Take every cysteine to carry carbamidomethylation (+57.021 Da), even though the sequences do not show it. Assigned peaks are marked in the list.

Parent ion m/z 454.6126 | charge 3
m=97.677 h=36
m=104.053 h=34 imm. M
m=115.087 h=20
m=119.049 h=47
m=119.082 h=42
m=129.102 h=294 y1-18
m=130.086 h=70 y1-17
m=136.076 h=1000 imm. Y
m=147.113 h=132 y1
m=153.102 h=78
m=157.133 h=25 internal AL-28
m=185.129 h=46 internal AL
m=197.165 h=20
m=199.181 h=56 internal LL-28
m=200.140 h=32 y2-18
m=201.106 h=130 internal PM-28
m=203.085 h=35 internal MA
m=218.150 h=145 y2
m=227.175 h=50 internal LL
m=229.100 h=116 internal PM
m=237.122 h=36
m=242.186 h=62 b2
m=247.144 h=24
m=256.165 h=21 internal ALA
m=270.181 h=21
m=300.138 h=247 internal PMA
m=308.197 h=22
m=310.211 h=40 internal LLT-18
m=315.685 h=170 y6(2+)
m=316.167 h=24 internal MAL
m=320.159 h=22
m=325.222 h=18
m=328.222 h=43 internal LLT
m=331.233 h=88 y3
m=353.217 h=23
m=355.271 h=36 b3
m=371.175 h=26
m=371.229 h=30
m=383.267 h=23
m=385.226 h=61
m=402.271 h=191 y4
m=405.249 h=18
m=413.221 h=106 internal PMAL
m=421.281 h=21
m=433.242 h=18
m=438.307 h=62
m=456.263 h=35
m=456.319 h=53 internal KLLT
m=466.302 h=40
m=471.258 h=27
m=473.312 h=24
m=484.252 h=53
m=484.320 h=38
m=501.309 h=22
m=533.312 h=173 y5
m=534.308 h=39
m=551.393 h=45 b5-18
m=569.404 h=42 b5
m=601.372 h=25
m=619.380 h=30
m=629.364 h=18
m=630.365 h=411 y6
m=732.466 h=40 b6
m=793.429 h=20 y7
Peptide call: LKLLTYPMALAK
Certainty: fairly high
Competing matches: LKLTLYPMALAK (very low)
The peaks leave doubt about the order of one residue pair.
PTMs: none; Calculated mass: 1360.8152 Da; Mass error: +0.5 ppm; Bonds covered: 9 of 11; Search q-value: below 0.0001; Protein: Uncharacterized protein (LtaPh_1503300, A0A640KHI2); Location: 25-36; Protein's organism: Leishmania tarentolae; Precursor neutral mass: 1360.816 Da; Stretches of unproven order: L1-K2, L4-T5

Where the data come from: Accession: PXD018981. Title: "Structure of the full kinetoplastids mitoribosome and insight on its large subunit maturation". Species listed for the study: Leishmania tarentolae and Trypanosoma cruzi cruzi. Proteolytic enzyme: trypsin. Acquired on Q Exactive with HCD.